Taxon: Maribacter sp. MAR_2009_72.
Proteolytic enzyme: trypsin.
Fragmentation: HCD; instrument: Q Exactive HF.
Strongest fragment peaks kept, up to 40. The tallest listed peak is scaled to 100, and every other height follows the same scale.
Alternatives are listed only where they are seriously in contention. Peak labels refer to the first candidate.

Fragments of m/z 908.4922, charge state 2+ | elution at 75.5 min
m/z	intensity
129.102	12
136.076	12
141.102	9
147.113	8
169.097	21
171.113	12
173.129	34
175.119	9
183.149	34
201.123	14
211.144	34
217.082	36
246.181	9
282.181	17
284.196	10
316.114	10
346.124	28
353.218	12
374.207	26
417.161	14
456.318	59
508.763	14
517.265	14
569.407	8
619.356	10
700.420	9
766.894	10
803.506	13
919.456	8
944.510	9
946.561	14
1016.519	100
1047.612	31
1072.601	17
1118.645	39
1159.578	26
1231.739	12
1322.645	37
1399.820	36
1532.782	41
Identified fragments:
147.11 y1 +K
246.18 y2 +V
456.32 y4 +PI
569.41 y5 +L
803.51 y7 +SF
946.56 y8 +E(me)
1047.61 y9 +T
1118.65 y10 +A
1231.74 y11 +L
1399.82 y13 +PA
700.42 y13++
217.08 b2 +TD
346.12 b3 +E
417.16 b4 +A
129.10 y1-H2O
282.18 internal PAL
316.11 internal DEA
353.22 internal APAL
Sequences that fit: {"TDEAPALATE(me)SFLPIVK": "90%"}
PTMs: methylation on E10
Matched intensity: 42%
Cleavages seen: 12 of 16
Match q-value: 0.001
Measured neutral mass: 1814.970 Da
Order not shown by the fragments: T1-D2, P5-A6, S11-F12, P14-I15